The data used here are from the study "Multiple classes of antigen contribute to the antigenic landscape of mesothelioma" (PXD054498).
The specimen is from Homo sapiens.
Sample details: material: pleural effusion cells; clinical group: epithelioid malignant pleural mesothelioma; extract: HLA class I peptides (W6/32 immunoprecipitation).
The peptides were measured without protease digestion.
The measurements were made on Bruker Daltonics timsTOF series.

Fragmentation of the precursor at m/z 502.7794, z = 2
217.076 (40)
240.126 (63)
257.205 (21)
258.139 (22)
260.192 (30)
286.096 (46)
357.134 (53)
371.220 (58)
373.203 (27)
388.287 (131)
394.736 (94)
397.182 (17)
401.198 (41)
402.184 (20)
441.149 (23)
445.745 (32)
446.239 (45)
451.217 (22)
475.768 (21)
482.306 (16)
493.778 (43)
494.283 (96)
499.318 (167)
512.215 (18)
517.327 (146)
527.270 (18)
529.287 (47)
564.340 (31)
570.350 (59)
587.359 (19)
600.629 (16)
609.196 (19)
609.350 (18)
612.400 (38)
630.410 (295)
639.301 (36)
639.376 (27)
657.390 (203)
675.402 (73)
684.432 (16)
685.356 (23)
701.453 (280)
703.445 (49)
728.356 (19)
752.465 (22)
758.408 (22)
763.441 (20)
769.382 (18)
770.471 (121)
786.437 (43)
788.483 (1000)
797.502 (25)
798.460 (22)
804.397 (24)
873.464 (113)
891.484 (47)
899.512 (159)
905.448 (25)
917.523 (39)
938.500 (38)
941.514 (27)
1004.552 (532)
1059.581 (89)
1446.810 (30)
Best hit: SESALEKKL
Certainty: 99%
Modifications: none
Formula: C43H77N11O16
Calculated monoisotopic mass: 1003.5550 Da
Intensity explained: 72%
Backbone bonds with an ion: 8 of 8
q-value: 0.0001
Neutral mass: 1003.544 Da
Fragment ions: 217.08 -> b2 | 258.14 -> int. EK | 260.19 -> y2 | 286.10 -> b3-H2O | 357.13 -> b4-H2O | 371.22 -> int. LEK | 388.29 -> y3 | 394.74 -> y7²⁺ | 401.20 -> int. ESAL | 493.78 -> prec-H2O²⁺ | 494.28 -> prec-NH3²⁺ | 499.32 -> y4-H2O | 517.33 -> y4 | 612.40 -> y5-H2O | 630.41 -> y5 | 684.43 -> y6-NH3 | 701.45 -> y6 | 728.36 -> b7-NH3 | 770.47 -> y7-H2O | 788.48 -> y7 | 873.46 -> b8 | 899.51 -> y8-H2O | 917.52 -> y8 | 1004.55 -> prec